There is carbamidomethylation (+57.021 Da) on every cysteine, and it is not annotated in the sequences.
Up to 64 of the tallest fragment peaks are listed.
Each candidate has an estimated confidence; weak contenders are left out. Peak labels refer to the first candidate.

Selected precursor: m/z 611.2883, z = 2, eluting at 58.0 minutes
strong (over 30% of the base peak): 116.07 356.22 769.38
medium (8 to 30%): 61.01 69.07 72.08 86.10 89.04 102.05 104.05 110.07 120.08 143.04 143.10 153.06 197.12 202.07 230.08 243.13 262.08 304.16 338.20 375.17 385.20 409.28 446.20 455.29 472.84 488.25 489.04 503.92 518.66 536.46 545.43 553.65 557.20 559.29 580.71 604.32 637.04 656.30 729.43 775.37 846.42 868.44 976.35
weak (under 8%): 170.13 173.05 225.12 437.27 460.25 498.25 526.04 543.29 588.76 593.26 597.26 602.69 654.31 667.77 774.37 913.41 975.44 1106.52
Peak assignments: {"116.07": "y1 +P", "262.08": "b2 +TC", "375.17": "b3 +L", "488.25": "b4 +I", "559.29": "b5 +A", "774.37": "b7 +NT", "975.44": "b9 +SN", "1106.52": "b10 +M", "656.30": "b6-17", "86.10": "L/I immonium", "104.05": "M immonium"}
Ranked matches:
* TCLIANTSNMP	almost certain
Molecular formula: C49H84N14O18S2 | Precursor error: +7.4 ppm | Share of listed intensity explained: 26% | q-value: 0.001 | Taxon: Haloferax mediterranei | Measured neutral mass: 1220.562 Da | Order not fixed by the main ion series: T1-C2, N6-T7, S8-N9

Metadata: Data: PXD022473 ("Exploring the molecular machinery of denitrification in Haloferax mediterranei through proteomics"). The sample was sourced from Haloferax mediterranei ATCC 33500. Experimental condition: strain: R-4 (ATCC 33500); material: membrane fraction (detergent micelles); genotype: wild type; treatment: anaerobic with 50 mM nitrate (denitrifying); time: 6 days anaerobic incubation; medium: 20% salt water with 0.5% yeast extract; extract: Triton X-100 solubilised membrane proteins; method: reversed-phase peptide LC, positive ESI QTOF, Auto MS/MS. Digestion was done with trypsin. Peptides were fragmented with CID.